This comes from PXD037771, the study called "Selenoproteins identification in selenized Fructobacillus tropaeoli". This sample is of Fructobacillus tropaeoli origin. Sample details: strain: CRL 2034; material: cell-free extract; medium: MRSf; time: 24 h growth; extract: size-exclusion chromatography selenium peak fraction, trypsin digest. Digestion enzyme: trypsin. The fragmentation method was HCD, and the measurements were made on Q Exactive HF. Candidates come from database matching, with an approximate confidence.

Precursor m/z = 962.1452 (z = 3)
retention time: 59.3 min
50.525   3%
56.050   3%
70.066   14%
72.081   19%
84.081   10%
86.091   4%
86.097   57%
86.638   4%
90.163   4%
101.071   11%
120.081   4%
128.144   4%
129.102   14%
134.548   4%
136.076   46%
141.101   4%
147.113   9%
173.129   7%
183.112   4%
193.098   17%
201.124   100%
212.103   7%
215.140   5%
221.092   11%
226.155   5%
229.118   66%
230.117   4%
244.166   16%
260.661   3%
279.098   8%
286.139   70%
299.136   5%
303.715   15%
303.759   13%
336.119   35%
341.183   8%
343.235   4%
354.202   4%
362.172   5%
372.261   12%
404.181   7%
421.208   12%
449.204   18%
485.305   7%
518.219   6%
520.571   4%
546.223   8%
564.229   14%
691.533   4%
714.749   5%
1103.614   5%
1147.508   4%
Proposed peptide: DLGYDISTQSGLTVAM[+15.9949]TDVTELADKPK
Probability: 0.90
Matched intensity: 81%; Cleavages seen: 7 of 26; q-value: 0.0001; Protein: DNA-directed RNA polymerase subunit beta' (rpoC, A0A3F3H2A3); Species: Fructobacillus tropaeoli; Observed mass: 2883.414 Da
Peak annotations: [(70.066, "P immonium"), (72.081, "V immonium"), (84.081, "K-NH3 immonium"), (86.097, "L/I immonium"), (101.071, "Q immonium"), (129.102, "y1-H2O"), (136.076, "Y immonium"), (147.113, "y1"), (193.098, "internal GY-CO"), (201.124, "a2"), (215.140, "internal LT"), (221.092, "internal GY"), (226.155, "y2-H2O"), (229.118, "b2"), (244.166, "y2"), (279.098, "internal YD"), (286.139, "b3"), (336.119, "internal GYD"), (341.183, "internal DKP"), (372.261, "y3"), (404.181, "internal STQS"), (421.208, "a4"), (449.204, "b4"), (546.223, "b5-H2O"), (564.229, "b5")]